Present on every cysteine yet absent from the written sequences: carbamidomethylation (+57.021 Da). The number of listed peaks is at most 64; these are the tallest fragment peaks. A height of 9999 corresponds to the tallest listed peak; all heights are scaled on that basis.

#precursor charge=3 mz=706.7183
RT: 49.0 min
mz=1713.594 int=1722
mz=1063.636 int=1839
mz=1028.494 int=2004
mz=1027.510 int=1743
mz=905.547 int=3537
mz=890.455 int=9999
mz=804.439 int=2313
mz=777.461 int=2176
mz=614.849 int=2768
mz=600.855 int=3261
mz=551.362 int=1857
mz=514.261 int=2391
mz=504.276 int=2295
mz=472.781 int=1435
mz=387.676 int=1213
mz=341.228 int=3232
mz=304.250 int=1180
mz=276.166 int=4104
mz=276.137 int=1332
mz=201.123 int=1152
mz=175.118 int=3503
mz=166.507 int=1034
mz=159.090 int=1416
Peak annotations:
- y1 +R, 175.118
- y2 +T, 276.166
- y4 +VE, 504.276
- y8, 890.455
- y9 +H, 1027.510
- y9^2, 514.261
- b3 +ALR, 341.228
- b5 +PL, 551.362
- b7 +PE, 777.461
- b8 +K, 905.547
- b10^2 +WH, 614.849
- immonium W, 159.090
Candidate: ALRPLPEKWHGLTDVETR
P(correct): 99%
Modified residues: none; Elemental formula: C95H152N28O27; Mass error: -2.4 ppm; Bond coverage: 9 of 17; Protein: Lysine--tRNA ligase (lysU, A0A0K2GCL3); Residues: 138-155; Order not fixed by the main ion series: A1-R3, P4-L5, P6-E7, G11-D14, V15-E16

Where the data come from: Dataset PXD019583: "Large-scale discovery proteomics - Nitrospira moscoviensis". The sample was sourced from Nitrospira moscoviensis. The sample: run type: fraction series; strain: M-1; genome: NZ_CP011801.1; material: cells; medium: NOB mineral salts medium with nitrite; setting: membrane bioreactor, steady state; extract: soluble protein fraction, high pH reversed-phase fractionated; fraction: high pH fraction 6. The digestion used trypsin. Which instrument? Q Exactive.